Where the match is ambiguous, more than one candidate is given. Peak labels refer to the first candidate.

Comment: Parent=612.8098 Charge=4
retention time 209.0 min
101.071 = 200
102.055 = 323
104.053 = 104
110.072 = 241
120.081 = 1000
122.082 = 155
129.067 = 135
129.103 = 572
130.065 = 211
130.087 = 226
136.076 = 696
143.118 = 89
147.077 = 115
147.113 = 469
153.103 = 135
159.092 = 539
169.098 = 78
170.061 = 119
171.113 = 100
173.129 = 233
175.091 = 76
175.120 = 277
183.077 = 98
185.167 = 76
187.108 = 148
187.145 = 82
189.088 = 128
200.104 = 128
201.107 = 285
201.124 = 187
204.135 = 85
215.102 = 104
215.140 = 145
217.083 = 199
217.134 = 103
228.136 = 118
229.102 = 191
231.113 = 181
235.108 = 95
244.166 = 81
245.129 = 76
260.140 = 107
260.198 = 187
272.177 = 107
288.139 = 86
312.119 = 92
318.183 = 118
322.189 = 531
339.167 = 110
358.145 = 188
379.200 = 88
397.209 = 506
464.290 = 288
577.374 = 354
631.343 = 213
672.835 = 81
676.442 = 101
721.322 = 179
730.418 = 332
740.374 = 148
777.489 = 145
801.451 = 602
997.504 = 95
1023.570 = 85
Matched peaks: 147.11 y1 +K | 260.20 y2 +L | 204.14 y3(2+) +F | 464.29 y4 +G | 577.37 y5 +I | 676.44 y6 +V | 777.49 y7 +T | 997.50 y17(2+) | 229.10 b2 +PM | 358.15 b3 +E | 721.32 b12(2+) | 129.10 y1-H2O | 130.09 y1-NH3 | 201.11 a2 | 318.18 int(IGF) | 101.07 Q immonium | 102.06 E immonium | 104.05 M immonium | 110.07 H immonium | 120.08 F immonium | 136.08 Y immonium
Peptide: PMEPTKHQYDVDTETVIGFLK 99%
Bond coverage: 11 of 20
Order taken from the database: P1-M2, T5-D12, T13-E14

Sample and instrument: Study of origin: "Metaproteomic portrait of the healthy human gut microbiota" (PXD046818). Sample conditions: organism: human gut metagenome; material: feces; clinical group: healthy. Digestion: trypsin. Fragmentation was carried out by HCD, with orbitrap as the instrument.